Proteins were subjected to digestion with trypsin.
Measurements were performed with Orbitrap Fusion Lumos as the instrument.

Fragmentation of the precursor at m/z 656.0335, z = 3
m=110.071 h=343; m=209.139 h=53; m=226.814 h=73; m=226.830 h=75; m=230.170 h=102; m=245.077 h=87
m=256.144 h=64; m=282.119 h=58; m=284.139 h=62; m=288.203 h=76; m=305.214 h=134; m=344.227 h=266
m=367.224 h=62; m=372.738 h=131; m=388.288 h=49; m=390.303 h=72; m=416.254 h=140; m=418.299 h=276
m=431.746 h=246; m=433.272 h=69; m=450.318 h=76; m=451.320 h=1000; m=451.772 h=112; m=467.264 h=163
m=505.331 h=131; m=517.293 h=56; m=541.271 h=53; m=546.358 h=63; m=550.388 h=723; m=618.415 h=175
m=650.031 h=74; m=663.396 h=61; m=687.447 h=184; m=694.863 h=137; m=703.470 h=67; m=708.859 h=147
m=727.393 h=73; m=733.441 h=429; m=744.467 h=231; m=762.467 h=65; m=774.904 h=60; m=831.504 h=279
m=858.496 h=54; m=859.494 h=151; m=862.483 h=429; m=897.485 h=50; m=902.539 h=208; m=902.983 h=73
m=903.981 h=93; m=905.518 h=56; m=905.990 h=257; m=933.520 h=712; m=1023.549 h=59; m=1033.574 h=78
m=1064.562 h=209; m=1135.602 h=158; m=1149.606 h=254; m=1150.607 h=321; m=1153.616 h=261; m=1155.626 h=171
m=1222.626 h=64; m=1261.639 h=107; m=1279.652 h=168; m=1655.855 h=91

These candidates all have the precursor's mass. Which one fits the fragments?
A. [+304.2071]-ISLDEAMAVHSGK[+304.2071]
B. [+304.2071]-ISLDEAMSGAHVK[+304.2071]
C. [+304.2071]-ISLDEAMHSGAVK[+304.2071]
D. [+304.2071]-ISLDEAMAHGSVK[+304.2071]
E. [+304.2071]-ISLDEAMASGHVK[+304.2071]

(E)

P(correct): 99%
Fragment assignments: y1 (451.320); y2 (550.388); y3 (687.447); y3^2 (344.227); y4 (744.467); y4^2 (372.738); y5 (831.504); y5^2 (416.254); y6 (902.539); y6^2 (451.772); y7 (1033.574); y7^2 (517.293); y12^2 (774.904); b1 (418.299); b2 (505.331); b3 (618.415); b4 (733.441); b5 (862.483); b6 (933.520); b7 (1064.562); b8 (1135.602); b9 (1222.626); b10 (1279.652); b11^2 (708.859); b10-18 (1261.639); a1 (390.303); prec-18^3 (650.031); int DE (245.077); int SGH (282.119); Imm-H (110.071); tag ion (305.214)